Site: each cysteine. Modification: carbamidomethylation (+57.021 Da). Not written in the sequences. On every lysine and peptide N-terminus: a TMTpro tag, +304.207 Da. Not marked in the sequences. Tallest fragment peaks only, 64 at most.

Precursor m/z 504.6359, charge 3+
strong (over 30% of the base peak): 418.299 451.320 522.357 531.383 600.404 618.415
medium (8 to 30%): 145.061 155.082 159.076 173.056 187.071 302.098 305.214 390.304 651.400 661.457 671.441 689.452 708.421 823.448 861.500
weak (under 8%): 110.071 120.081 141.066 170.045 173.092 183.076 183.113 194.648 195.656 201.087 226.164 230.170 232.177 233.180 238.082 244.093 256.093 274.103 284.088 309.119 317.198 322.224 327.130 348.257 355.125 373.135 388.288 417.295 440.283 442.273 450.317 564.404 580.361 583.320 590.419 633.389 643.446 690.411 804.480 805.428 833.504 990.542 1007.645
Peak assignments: 451.32 [y1], 522.36 [y2], 418.30 [b1], 618.42 [b3], 531.38 [b2], 600.40 [b3-H2O], 689.45 [b4], 861.50 [b6], 305.21 [cleaved tag], 390.30 [a1], 145.06 [N(deam)G-CO internal], 671.44 [b4-H2O], 302.10 [N(deam)GE internal], 651.40 [y3], 187.07 [AN(deam) internal], 173.06 [N(deam)G internal], 708.42 [y4], 159.08 [SA internal], 661.46 [a4], 823.45 [y5], 274.10 [SAN(deam) internal], 804.48 [b5], 633.39 [y3-H2O], 833.50 [a6], 226.16 [y1 2+], 590.42 [a3], 141.07 [SA-H2O internal], 183.08 [EA-H2O internal], 256.09 [SAN(deam)-H2O internal], 284.09 [N(deam)GE-H2O internal], 373.14 [AN(deam)GE internal], 244.09 [AN(deam)G internal], 990.54 [b7], 690.41 [y4-H2O], 317.20 [y3-H2O 2+], 173.09 [EA-CO internal], 201.09 [EA internal]
Top hit: ILSAN(deam)GEAK
Match confidence: very strong
Chemical formula: C54[13C]14H116N12[15N]4O21
Precursor error: +0.4 ppm
Share of listed intensity explained: 88%
Cleavages seen: 8 of 8
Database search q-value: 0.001
Species: Rattus norvegicus
Residues whose order the peaks leave open: none

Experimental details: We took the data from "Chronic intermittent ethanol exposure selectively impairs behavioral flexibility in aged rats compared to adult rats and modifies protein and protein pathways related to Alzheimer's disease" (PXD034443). Sample: Rattus norvegicus. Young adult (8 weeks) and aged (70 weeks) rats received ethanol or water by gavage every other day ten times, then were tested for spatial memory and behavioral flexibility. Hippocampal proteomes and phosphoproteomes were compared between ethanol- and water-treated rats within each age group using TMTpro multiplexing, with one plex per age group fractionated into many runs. Sample details: material: hippocampus; time: aged (70 weeks old at start); tmt mix: ethanol gavage and water gavage rats; fraction: 4. Proteolysis was carried out with trypsin. MS instrument: Q Exactive HF.